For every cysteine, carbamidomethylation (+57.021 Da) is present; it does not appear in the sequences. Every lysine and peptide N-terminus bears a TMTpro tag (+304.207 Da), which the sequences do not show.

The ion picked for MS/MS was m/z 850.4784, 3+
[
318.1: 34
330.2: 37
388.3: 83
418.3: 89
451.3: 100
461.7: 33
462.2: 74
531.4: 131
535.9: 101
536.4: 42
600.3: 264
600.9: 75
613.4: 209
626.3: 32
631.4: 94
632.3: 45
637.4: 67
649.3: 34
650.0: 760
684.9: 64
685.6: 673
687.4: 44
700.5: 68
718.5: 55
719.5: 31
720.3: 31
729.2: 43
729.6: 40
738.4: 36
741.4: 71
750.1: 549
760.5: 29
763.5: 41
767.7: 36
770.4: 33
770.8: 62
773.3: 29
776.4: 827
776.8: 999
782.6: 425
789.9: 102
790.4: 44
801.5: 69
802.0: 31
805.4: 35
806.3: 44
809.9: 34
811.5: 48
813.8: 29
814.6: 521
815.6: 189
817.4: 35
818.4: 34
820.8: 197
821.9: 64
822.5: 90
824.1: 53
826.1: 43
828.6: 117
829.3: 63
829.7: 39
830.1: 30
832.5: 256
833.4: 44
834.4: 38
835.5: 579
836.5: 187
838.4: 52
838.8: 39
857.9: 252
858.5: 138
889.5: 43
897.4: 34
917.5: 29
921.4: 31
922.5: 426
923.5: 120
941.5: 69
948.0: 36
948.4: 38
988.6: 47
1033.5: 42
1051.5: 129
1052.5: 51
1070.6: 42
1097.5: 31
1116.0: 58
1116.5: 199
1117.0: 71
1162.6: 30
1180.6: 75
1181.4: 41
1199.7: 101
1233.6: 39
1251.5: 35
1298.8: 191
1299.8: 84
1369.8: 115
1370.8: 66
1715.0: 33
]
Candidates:
1. LLPLSLEEVAEESPTKGE (prob. 0.99)
Theoretical neutral mass: 2548.4133 Da; Precursor error: +0.0 ppm; Matched intensity: 49%; Bonds covered: 12 of 17; Taxon: Streptomyces formicae
Annotation: 650.0 b9(2+) | 685.6 b10(2+) | 835.5 y5 | 750.1 b11(2+) | 814.6 b12(2+) | 922.5 y6 | 600.3 b8(2+) or a3 | 857.9 b13(2+) | 1298.8 b9 | 836.5 y5 iso1 | 531.4 b2 | 1051.5 y7 | 923.5 y6 iso1 | 828.6 b5 | 1369.8 b10 | 1199.7 b8 | 535.9 b7(2+) | 418.3 b1 | 1299.8 b9 iso1 | 1180.6 y8 | 637.4 y3 | 1370.8 b10 iso1 | 1052.5 y7 iso1 | 1070.6 b7 | 1033.5 y7-18 | 1181.4 y8 iso1 | 1233.6 y9-18 | 738.4 y4 | 1251.5 y9 | 1715.0 b13 | 626.3 y9(2+) | 1162.6 y8-18

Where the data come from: The sample material stems from Streptomyces formicae. The sample: material: whole-cell biomass; medium: SFM agar; time: 5 days growth. Proteins were proteolysed with trypsin. Mass spectrometer: Orbitrap Eclipse. Fragmentation method: CID. Fragments were measured at unit resolution, so match them within 0.5 m/z.